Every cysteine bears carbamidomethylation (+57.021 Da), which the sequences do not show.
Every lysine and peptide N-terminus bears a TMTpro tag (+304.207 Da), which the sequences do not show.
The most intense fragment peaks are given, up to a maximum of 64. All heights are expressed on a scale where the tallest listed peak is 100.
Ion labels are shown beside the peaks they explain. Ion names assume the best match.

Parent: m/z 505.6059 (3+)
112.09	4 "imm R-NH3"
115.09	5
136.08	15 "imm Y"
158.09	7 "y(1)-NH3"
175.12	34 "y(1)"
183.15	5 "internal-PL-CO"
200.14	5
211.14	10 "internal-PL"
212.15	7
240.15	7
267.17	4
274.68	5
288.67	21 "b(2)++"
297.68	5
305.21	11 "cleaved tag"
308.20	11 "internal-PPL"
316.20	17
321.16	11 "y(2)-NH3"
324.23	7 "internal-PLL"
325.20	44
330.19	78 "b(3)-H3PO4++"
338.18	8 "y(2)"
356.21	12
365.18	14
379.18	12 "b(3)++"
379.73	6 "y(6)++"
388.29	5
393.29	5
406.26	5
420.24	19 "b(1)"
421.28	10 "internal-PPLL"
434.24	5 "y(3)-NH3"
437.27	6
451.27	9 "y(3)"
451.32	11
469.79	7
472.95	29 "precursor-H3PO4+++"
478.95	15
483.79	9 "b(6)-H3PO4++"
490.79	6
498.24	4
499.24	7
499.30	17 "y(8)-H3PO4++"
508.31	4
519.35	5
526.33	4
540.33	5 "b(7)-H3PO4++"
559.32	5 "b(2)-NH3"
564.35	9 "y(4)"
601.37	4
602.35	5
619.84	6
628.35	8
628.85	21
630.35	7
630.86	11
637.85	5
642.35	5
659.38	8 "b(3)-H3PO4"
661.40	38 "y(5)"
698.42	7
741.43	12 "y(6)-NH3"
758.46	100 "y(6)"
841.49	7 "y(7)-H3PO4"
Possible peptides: {"DRT(+79.97)PPLLYR": "99%"}
PTMs: phosphorylation on T3 | Chemical formula: C59[13C]7H109N16[15N]2O20P | Monoisotopic mass: 1513.7979 Da | Precursor mass error: -1.3 ppm | Share of listed intensity explained: 64% | From protein: RNA-binding protein 15 (RBM15, Q96T37) | Residues: 566-574 | Species: Homo sapiens | Order not shown by the fragments: none

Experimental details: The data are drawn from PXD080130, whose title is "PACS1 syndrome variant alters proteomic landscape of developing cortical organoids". The sample is from Homo sapiens. Experimental condition: material: cortical organoids. Digest: trypsin. Acquisition: HCD on Orbitrap Fusion Lumos.